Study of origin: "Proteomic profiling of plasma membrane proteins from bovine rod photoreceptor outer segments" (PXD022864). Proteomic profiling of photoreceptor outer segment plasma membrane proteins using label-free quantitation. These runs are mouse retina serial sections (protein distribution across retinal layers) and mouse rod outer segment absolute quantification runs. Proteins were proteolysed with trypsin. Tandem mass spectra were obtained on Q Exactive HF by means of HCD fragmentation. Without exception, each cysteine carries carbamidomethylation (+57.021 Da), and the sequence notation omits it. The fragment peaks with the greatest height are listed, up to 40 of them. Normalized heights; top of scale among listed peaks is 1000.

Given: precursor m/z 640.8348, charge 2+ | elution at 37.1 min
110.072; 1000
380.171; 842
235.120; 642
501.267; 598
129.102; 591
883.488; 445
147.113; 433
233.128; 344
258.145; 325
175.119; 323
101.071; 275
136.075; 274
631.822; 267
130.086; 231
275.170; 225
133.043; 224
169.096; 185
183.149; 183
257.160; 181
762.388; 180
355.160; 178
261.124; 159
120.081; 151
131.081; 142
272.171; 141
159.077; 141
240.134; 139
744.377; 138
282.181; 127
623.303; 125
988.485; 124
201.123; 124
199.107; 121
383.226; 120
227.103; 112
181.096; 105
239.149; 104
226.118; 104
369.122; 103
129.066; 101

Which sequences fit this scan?
HPYPALTPEQK 0.99

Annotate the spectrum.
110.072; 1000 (immonium H)
380.171; 842 (b3-H2O)
235.120; 642 (b2)
501.267; 598 (y4)
129.102; 591 (y1-H2O)
883.488; 445 (y8)
147.113; 433 (y1)
233.128; 344 (internal PY-CO)
258.145; 325 (y2-NH3)
175.119; 323 (?)
101.071; 275 (immonium Q)
136.075; 274 (immonium Y)
631.822; 267 (?)
130.086; 231 (y1-NH3)
275.170; 225 (y2)
133.043; 224 (?)
169.096; 185 (internal PA)
183.149; 183 (?)
257.160; 181 (y2-H2O)
762.388; 180 (b7-H2O)
355.160; 178 (internal PEQ)
261.124; 159 (internal PY)
120.081; 151 (?)
131.081; 142 (?)
272.171; 141 (?)
159.077; 141 (?)
240.134; 139 (?)
744.377; 138 (?)
282.181; 127 (internal PAL)
623.303; 125 (?)
988.485; 124 (b9-H2O)
201.123; 124 (?)
199.107; 121 (internal TP)
383.226; 120 (?)
227.103; 112 (internal PE)
181.096; 105 (internal TP-H2O)
239.149; 104 (?)
226.118; 104 (?)
369.122; 103 (?)
129.066; 101 (?)

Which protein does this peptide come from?
Fructose-bisphosphate aldolase A (Aldoa, P05064, Mus musculus), residues 3 to 13.

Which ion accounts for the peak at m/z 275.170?
The signal at m/z 275.170 corresponds to y2, namely the last 2 residues (QK), charge 1+.